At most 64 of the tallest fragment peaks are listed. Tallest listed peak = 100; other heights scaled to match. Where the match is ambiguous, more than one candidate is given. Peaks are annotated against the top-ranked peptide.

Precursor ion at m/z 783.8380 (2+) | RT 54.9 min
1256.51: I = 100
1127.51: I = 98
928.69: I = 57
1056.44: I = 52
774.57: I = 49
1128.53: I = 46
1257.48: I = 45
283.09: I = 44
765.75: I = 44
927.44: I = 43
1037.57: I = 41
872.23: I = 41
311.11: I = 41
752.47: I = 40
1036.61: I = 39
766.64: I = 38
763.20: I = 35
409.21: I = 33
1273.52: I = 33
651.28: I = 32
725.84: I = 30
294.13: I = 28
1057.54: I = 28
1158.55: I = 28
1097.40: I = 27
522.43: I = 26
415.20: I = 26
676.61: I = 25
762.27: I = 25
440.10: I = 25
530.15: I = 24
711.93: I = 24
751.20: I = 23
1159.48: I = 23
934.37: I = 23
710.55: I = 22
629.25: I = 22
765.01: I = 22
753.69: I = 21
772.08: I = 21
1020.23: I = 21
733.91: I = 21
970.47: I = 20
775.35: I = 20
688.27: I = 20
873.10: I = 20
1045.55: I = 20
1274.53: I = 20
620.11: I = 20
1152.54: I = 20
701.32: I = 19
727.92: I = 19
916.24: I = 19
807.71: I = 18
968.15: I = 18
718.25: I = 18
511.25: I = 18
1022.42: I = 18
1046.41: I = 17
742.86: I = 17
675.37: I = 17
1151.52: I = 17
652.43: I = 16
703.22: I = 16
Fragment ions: a2+ (283.09), y2+ (294.13), b2+ (311.11), y3+ (409.21), b3+ (440.10), b4+ (511.25), y4+ (522.43), y5+ (651.28), y5+ iso1 (652.43), y11++ (710.55), precursor-H2O++ (774.57), b7+ (916.24), y7+ (927.44), y8+ (1056.44), y8+ iso1 (1057.54), y9+ (1127.51), y9+ iso1 (1128.53), b9+ (1158.55), b9+ iso1 (1159.48), y10+ (1256.51), y10+ iso1 (1257.48), b10+ (1273.52), b10+ iso1 (1274.53)
Possible identities:
* FYEAEM(+15.99)EELDFK | 0.99
Mods: oxidation on M6
Calculated mass: 1565.6596 Da
Mass error: +1.2 ppm
Bonds covered: 9 of 11

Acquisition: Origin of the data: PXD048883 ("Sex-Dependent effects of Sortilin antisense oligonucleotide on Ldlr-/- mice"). The sample was obtained from Mus musculus. Enzymatic digestion was performed using trypsin. The measurements used Orbitrap Fusion Lumos as the mass spectrometer and CID for fragmentation. The fragment scans are low resolution (about ±0.5 m/z).